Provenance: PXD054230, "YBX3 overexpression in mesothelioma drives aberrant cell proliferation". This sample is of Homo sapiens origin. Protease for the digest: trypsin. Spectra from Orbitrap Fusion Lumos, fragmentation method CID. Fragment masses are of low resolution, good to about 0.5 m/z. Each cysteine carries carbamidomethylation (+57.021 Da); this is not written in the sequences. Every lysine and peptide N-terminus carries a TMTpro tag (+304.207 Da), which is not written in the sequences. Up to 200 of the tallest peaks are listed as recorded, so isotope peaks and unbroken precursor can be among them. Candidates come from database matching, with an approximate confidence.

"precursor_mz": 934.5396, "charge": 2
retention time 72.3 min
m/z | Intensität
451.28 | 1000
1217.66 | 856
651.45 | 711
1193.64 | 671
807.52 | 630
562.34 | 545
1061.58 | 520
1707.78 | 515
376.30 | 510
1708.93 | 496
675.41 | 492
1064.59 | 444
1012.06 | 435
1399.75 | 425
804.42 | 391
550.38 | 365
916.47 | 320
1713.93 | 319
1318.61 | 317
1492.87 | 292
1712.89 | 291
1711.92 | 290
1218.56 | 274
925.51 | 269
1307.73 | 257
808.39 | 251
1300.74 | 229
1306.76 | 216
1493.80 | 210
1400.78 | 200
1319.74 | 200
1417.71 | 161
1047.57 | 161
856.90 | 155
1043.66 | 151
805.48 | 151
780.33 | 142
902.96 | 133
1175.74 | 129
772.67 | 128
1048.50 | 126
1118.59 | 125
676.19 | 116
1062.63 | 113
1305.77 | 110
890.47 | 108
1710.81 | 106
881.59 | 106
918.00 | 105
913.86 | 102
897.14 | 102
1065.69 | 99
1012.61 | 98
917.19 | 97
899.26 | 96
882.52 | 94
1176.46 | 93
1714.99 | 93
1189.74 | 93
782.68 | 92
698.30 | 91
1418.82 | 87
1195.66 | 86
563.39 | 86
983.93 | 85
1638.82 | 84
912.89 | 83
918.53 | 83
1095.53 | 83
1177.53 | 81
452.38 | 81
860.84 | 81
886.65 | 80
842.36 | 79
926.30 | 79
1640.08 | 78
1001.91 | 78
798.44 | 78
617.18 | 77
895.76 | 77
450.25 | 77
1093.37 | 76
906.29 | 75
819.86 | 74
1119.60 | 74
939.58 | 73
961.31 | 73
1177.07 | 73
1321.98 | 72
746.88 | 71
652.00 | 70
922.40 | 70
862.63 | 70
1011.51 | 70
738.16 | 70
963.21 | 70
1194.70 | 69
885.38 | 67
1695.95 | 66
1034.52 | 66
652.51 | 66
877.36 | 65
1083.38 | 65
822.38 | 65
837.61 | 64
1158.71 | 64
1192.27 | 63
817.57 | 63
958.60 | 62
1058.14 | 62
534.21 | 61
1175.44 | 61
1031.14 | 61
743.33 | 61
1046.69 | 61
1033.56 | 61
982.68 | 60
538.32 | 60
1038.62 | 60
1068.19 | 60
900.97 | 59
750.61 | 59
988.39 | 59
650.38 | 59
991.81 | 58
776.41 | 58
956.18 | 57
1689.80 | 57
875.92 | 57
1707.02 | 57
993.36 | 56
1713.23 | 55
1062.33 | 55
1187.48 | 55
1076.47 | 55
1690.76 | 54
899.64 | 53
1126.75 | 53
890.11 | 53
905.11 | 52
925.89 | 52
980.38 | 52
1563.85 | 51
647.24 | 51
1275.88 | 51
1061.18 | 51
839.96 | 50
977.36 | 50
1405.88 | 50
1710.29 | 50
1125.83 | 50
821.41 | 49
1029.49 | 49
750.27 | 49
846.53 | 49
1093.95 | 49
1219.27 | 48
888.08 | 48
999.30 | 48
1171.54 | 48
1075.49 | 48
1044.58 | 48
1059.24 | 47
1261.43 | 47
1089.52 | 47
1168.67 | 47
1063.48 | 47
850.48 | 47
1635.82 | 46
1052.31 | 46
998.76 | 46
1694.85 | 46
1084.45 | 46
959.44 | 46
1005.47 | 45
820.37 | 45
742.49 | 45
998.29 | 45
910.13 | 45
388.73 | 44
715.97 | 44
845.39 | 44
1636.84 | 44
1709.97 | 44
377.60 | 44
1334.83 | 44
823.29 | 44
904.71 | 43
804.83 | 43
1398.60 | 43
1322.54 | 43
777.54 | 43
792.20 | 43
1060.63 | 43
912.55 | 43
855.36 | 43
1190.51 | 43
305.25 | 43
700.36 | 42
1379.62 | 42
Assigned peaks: 451.28 y1 +K; 550.38 y2 +V; 651.45 y3 +T; 750.61 y4 +V; 807.52 y5 +G; 1064.59 y7 +QE; 1193.64 y8 +E; 1306.76 y9 +I; 1492.87 y10 +W; 376.30 b1 +A; 562.34 b2 +W; 675.41 b3 +I; 804.42 b4 +E; 1061.58 b6 +QE; 1118.59 b7 +G; 1217.66 b8 +V; 1318.61 b9 +T; 1417.71 b10 +V; 918.53 y6-H2O; 1046.69 y7-H2O; 1047.57 y7-NH3; 1300.74 b9-H2O; 1399.75 b10-H2O; 776.41 a4; 925.51 parent-H2O^2; 452.38 y1+i; 563.39 b2+i; 808.39 y5+i; 1048.50 y7-NH3+i; 1065.69 y7+i; 1119.60 b7+i; 1194.70 y8+i; 1218.56 b8+i; 1319.74 b9+i; 1418.82 b10+i; 1493.80 y10+i
Best match: AWIEQEGVTVK (near certain)
Calculated monoisotopic mass: 1867.0700 Da | Precursor mass error: -2.9 ppm | Protein match: Annexin A8-like protein 1 (ANXA8L1, Q5VT79) | Position in protein: 6-16 | Organism: Homo sapiens